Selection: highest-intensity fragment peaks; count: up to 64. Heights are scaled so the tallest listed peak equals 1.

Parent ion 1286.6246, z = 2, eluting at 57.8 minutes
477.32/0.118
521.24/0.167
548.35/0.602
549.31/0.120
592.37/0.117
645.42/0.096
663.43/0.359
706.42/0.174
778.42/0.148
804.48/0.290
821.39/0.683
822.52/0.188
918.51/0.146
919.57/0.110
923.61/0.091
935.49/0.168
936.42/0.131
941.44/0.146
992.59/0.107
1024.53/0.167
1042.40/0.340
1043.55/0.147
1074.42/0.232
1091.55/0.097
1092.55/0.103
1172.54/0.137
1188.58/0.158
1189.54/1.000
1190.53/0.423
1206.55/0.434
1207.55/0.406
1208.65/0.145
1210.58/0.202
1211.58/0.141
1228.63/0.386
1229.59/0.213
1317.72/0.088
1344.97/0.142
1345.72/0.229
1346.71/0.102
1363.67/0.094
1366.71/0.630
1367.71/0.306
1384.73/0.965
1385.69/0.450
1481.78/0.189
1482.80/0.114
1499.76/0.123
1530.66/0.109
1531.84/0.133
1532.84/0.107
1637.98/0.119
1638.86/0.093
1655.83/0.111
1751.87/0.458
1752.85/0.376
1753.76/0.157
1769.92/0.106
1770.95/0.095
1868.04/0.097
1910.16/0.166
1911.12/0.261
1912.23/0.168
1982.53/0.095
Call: [TMT6plex]-QYANDNGVD[Dehydrated]GVWTYDDATK[TMT6plex]
Certainty: probable, 85%
Other possibilities: -
Modified residues: a TMT 6/10/11-plex tag on the N-terminus, dehydration on D9 and a TMT 6/10/11-plex tag on K19 | Elemental formula: C108[13C]8H168N26[15N]2O38 | Theoretical neutral mass: 2571.2283 Da | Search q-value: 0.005 | Organism: Streptococcus sp. | Observed mass: 2571.235 Da | Order taken from the database: Q1-Y2, G10-V11, T18-K19
Fragment assignments: 477.32 is y2, 521.24 is b2, 548.35 is y3, 549.31 is y3 iso1, 592.37 is b3, 645.42 is y4-H2O, 663.43 is y4, 706.42 is b4, 778.42 is y5, 804.48 is b5-NH3, 821.39 is b5, 822.52 is b5 iso1, 918.51 is b6-NH3, 919.57 is b6-NH3 iso1, 935.49 is b6, 941.44 is y6, 992.59 is b7, 1024.53 is y7-H2O, 1042.40 is y7, 1043.55 is y7 iso1, 1074.42 is b8-NH3, 1091.55 is b8, 1188.58 is b9, 1210.58 is y8-H2O, 1228.63 is y8, 1229.59 is y8 iso1, 1384.73 is y10, 1385.69 is y10 iso1, 1481.78 is y11, 1482.80 is y11 iso1, 1530.66 is b12, 1751.87 is y14, 1752.85 is y14 iso1

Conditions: Taxonomy: Homo sapiens. Sample conditions: extract: KDM4C chromatin immunoprecipitation (RIME). Protease: trypsin. Acquisition: CID on LTQ Orbitrap Velos. Fragment m/z values are accurate only to about 0.5.